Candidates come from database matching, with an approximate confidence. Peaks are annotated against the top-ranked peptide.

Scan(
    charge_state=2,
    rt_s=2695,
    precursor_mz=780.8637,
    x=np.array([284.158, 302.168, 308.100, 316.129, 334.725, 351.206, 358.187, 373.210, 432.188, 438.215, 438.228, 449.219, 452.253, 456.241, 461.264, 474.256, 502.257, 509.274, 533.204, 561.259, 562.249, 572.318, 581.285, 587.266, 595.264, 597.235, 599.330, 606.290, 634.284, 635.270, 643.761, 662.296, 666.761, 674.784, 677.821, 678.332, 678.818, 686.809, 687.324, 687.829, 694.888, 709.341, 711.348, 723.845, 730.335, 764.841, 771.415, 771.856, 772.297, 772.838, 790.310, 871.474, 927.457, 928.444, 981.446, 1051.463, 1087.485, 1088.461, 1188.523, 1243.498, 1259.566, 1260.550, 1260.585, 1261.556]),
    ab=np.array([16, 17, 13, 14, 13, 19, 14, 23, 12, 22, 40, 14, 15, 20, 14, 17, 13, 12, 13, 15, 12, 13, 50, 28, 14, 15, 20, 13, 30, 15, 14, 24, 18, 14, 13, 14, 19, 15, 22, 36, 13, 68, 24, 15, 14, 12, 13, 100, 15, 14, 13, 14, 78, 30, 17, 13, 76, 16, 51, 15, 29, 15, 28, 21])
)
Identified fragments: 284.158 b3-H2O, 302.168 b3, 351.206 y3, 373.210 b4, 452.253 y4, 456.241 b5-H2O, 474.256 b5, 581.285 y5, 606.290 a6, 634.284 b6, 677.821 y12-H2O++, 678.332 y12-NH3++, 709.341 y6, 730.335 y13++, 771.856 precursor-H2O++, 927.457 y8, 1087.485 y9, 1188.523 y10, 1259.566 y11
Putative peptide: TSLATC[Carbamidomethyl]FAQETFGK - very high, 99%
Mods: carbamidomethylation on C6
Error: -10.3 ppm
Cleavages seen: 9 of 13
Precursor neutral mass: 1559.713 Da

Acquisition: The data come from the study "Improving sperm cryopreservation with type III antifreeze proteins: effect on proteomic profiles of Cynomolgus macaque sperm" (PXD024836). Experimental condition: organism: Macaca fascicularis; material: sperm. Digested with trypsin. Instrument: timsTOF Pro.